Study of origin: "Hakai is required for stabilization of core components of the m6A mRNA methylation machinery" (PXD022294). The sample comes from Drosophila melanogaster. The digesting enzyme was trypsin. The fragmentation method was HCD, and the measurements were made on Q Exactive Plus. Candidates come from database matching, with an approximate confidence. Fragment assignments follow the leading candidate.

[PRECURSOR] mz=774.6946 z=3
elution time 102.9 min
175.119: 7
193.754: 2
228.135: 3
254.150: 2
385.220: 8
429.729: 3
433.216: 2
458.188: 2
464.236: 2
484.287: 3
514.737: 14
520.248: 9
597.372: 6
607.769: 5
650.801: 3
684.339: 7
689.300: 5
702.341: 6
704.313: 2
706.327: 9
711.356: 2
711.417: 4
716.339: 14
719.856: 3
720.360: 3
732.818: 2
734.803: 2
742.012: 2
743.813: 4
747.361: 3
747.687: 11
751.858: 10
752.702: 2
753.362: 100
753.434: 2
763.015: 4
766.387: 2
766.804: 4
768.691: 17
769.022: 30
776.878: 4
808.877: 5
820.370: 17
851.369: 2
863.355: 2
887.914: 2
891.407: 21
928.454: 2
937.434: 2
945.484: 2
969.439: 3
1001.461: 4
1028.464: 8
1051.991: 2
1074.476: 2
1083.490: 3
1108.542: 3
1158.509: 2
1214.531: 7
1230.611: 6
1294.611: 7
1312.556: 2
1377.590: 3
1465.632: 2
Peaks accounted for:
y1 175.119
int(IN) 228.135
b3 385.220
b7++ 429.729
y4 433.216
b8-H2O++ 464.236
b4 484.287
y9++ 514.737
y5 520.248
b5 597.372
y11++ 607.769
y12++ 689.300
y6 706.327
b6 711.417
b12++ 716.339
y13++ 732.818
b13++ 751.858
precursor-CH4SO+++ 753.362
precursor-H2O+++ 768.691
precursor-NH3+++ 769.022
b14++ 808.877
y7 820.370
y15++ 863.355
y8 891.407
b8-NH3 928.454
y17-CH4SO++ 937.434
b8 945.484
y17++ 969.439
y9 1028.464
b19++ 1074.476
y19++ 1083.490
b9 1108.542
y11 1214.531
b11-CH4SO 1230.611
b11 1294.611
y12 1377.590
Match: RIDVINM(+15.99)SYGEHANWSNSGR - almost certain
PTMs: oxidation on M7; Calculated monoisotopic mass: 2321.0607 Da; Mass error: +0.5 ppm; Bond coverage: 15 of 19; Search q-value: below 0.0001; Protein's organism: Drosophila melanogaster